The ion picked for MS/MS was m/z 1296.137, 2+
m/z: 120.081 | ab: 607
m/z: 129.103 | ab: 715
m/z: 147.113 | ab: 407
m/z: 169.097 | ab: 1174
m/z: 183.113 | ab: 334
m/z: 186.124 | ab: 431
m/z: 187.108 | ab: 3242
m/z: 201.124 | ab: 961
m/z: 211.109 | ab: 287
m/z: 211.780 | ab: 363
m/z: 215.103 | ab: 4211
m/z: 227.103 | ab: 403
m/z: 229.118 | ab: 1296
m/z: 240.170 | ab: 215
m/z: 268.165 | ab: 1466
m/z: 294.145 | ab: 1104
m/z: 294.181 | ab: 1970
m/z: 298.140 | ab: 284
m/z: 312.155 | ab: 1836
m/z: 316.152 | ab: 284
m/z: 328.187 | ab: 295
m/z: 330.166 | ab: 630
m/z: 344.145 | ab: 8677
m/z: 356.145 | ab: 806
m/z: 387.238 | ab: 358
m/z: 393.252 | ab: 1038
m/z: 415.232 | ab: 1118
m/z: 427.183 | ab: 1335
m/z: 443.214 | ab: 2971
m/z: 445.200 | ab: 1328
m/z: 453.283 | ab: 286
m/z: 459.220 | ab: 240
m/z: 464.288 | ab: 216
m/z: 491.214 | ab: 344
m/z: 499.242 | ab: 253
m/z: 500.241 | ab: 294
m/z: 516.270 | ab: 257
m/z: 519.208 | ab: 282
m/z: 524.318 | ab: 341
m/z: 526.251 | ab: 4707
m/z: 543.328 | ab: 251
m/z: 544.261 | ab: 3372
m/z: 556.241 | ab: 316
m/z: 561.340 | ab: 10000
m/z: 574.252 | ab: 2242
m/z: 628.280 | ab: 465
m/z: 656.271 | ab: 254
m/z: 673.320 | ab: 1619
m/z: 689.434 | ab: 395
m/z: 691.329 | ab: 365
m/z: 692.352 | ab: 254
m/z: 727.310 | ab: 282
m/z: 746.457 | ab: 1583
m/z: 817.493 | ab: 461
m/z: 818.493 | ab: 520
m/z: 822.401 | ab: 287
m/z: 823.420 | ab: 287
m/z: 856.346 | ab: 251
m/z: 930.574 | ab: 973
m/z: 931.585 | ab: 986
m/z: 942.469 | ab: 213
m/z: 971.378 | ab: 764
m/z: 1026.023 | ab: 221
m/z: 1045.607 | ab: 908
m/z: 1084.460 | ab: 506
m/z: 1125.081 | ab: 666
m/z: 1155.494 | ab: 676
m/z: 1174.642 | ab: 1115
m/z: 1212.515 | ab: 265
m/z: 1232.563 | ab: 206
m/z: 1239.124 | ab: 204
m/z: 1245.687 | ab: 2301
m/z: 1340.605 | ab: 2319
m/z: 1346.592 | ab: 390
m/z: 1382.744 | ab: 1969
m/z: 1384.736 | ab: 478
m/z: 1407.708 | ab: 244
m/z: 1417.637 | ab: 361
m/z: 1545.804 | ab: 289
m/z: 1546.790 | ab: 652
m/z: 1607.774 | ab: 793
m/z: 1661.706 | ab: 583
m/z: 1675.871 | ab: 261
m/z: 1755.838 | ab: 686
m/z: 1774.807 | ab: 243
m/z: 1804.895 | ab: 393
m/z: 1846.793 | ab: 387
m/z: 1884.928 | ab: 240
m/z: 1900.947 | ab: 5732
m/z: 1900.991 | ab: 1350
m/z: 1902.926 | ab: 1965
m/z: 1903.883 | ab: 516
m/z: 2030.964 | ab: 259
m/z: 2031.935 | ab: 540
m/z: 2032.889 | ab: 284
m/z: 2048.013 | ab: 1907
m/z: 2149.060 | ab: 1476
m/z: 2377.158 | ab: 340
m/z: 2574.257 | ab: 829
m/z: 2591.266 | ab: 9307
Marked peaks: 147.113 is y1 +K | 294.181 is y2 +F | 393.252 is y3 +V | 464.288 is y4 +A | 561.340 is y5 +P | 689.434 is y6 +K | 746.457 is y7 +G | 817.493 is y8 +A | 930.574 is y9 +L | 1045.607 is y10 +D | 1174.642 is y11 +E | 1245.687 is y12 +A | 1382.744 is y13 +H | 1545.804 is y14 +Y | 1900.947 is y17 +PEE | 2048.013 is y18 +F | 2149.060 is y19 +T | 2377.158 is y21 +EV | 215.103 is b2 +DV | 344.145 is b3 +E | 443.214 is b4 +V | 544.261 is b5 +T | 691.329 is b6 +F | 1346.592 is b11 | 1417.637 is b12 +A | 1661.706 is b14 +ED | 129.103 is y1-H2O | 942.469 is y17-NH3^2 | 526.251 is b5-H2O | 673.320 is b6-H2O | 187.108 is a2 | 316.152 is a3 | 516.270 is a5 | 2591.266 is prec | 169.097 is internal-PA | 183.113 is internal-VT-H2O | 186.124 is internal-GK | 201.124 is internal-VT | 211.109 is internal-VE-H2O | 227.103 is internal-PE | 229.118 is internal-VE | 268.165 is internal-PAV | 312.155 is internal-EVT-H2O | 328.187 is internal-VEV | 330.166 is internal-EVT | 356.145 is internal-PEE | 415.232 is internal-PAVF | 519.208 is internal-PEEY | 656.271 is internal-PEEYH | 727.310 is internal-PEEYHA | 120.081 is F immonium | 931.585 is y9 13C
Call: DVEVTFPEEYHAEDLAGKPAVFK 99%
Mods: none
Backbone bonds with an ion: 19 of 22
Organism: Bacillus subtilis

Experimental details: Species of origin: Bacillus subtilis subsp. subtilis str. 168. The sample: strain: 168. Proteins were subjected to digestion with trypsin. Recorded on Q Exactive.